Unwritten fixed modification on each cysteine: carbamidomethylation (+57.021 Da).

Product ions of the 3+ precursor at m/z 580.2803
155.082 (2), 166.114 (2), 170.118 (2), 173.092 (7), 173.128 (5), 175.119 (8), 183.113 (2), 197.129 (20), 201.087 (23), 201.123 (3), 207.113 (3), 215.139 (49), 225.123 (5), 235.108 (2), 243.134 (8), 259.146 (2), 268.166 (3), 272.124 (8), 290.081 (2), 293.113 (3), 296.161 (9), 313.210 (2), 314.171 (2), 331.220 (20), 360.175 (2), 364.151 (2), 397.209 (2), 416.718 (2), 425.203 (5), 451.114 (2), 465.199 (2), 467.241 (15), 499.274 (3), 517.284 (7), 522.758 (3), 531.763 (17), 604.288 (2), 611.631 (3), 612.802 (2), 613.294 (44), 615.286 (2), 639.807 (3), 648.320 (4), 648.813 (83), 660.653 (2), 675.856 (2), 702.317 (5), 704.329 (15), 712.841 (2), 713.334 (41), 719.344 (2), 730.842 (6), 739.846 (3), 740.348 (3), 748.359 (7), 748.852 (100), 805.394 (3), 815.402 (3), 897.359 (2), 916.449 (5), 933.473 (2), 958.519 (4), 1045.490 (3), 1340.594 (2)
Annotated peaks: y1 +R at 175.12, y2 +R at 331.22, y2++ at 166.11, y4 +AN(+0.98) at 517.28, y4++ at 259.15, y6 +SD at 719.34, y6++ at 360.18, y7++ +L at 416.72, y8 +T at 933.47, y8++ at 467.24, y9++ +E at 531.76, y10++ +Y at 613.29, y11++ +A at 648.81, y12++ +E at 713.33, y13++ +A at 748.85, y14++ +I at 805.39, b2 +EI at 243.13, b3 +A at 314.17, y2-H2O at 313.21, y4-H2O at 499.27, y5-NH3 at 615.29, y6-NH3 at 702.32, y7-NH3 at 815.40, y8-NH3 at 916.45, y9-NH3 at 1045.49, y9-H2O++ at 522.76, y10-H2O++ at 604.29, y11-H2O++ at 639.81, y12-H2O++ at 704.33, y13-H2O++ at 739.85, b2-H2O at 225.12, b3-H2O at 296.16, b4-H2O at 425.20, a2 at 215.14, internal-AE-CO at 173.09, internal-LS-CO at 173.13, internal-LS-H2O at 183.11, internal-AE at 201.09, internal-LS at 201.12, internal-AY-CO at 207.11, internal-AY at 235.11, internal-AEA at 272.12, internal-YE at 293.11, internal-EAY at 364.15, internal-AYET at 465.20, y13-H2O++ iso1 at 740.35
Possible sequences:
- EIAEAYETLSDAN(+0.98)RR - confident, 99%
Modified residues: deamidation on N13; Molecular formula: C72H115N21O29; Monoisotopic mass: 1737.8170 Da; Error: +1.2 ppm; Bond coverage: 12 of 14; Species: Homo sapiens; Order not shown by the fragments: S10-D11, A12-N13

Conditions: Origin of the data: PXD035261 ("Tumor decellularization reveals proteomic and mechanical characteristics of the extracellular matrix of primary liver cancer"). Biological source: Homo sapiens. Peptides were generated by digestion with trypsin. Spectra from Orbitrap Fusion Lumos, fragmentation method HCD.